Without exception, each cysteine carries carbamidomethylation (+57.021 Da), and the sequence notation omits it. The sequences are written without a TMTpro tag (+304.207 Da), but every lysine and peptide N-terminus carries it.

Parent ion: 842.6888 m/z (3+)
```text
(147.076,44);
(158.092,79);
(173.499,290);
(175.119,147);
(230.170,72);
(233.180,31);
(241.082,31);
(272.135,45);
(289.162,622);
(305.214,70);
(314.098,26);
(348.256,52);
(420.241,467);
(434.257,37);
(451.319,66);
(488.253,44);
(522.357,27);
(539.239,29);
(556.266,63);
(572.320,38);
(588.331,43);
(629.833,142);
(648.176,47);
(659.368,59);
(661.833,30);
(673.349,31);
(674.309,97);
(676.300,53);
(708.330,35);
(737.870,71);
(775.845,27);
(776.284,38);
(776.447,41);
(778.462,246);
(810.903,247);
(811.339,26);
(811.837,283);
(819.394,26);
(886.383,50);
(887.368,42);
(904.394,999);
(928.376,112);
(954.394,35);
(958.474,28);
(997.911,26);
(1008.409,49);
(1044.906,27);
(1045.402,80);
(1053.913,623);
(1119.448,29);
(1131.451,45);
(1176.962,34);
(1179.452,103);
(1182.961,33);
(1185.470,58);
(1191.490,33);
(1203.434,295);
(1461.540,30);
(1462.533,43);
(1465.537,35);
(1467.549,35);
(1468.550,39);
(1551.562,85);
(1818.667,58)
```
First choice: DPAACRPCDCDPMGSQDGGR
Confidence: secure, 99%
Alternative assignments: -
Molecular formula: C91[13C]7H157N31[15N]2O37S4
Theoretical neutral mass: 2525.0477 Da
Precursor error: -1.2 ppm
Intensity explained: 63%
Bonds covered: 12 of 19
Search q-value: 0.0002
Taxon: Rattus norvegicus
Interpreted peaks:
```text
(147.076,44) = ?;
(158.092,79) = y1-NH3;
(173.499,290) = ?;
(175.119,147) = y1;
(230.170,72) = ?;
(233.180,31) = ?;
(241.082,31) = ?;
(272.135,45) = y3-NH3;
(289.162,622) = y3;
(305.214,70) = intact tag;
(314.098,26) = ?;
(348.256,52) = ?;
(420.241,467) = b1;
(434.257,37) = ?;
(451.319,66) = ?;
(488.253,44) = b6++;
(522.357,27) = ?;
(539.239,29) = ?;
(556.266,63) = int. PAACR;
(572.320,38) = ?;
(588.331,43) = b3;
(629.833,142) = ?;
(648.176,47) = int. PCDCD;
(659.368,59) = b4;
(661.833,30) = ?;
(673.349,31) = ?;
(674.309,97) = b9++;
(676.300,53) = y7;
(708.330,35) = ?;
(737.870,71) = ?;
(775.845,27) = ?;
(776.284,38) = y14++;
(776.447,41) = ?;
(778.462,246) = ?;
(810.903,247) = ?;
(811.339,26) = ?;
(811.837,283) = b11++;
(819.394,26) = b5;
(886.383,50) = y9-H2O;
(887.368,42) = y9-NH3;
(904.394,999) = y9;
(928.376,112) = ?;
(954.394,35) = b14++;
(958.474,28) = b6-NH3;
(997.911,26) = b15++;
(1008.409,49) = ?;
(1044.906,27) = y19-H2O++;
(1045.402,80) = y19-NH3++;
(1053.913,623) = y19++;
(1119.448,29) = b17++;
(1131.451,45) = ?;
(1176.962,34) = ?;
(1179.452,103) = y11;
(1182.961,33) = ?;
(1185.470,58) = ?;
(1191.490,33) = ?;
(1203.434,295) = ?;
(1461.540,30) = ?;
(1462.533,43) = ?;
(1465.537,35) = ?;
(1467.549,35) = ?;
(1468.550,39) = ?;
(1551.562,85) = y14;
(1818.667,58) = ?
```

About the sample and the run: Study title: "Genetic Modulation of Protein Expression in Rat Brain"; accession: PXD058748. The sample was obtained from Rattus norvegicus. The sample: material: whole brain. Protease: trypsin. Instrument: Orbitrap Fusion; fragmentation: HCD.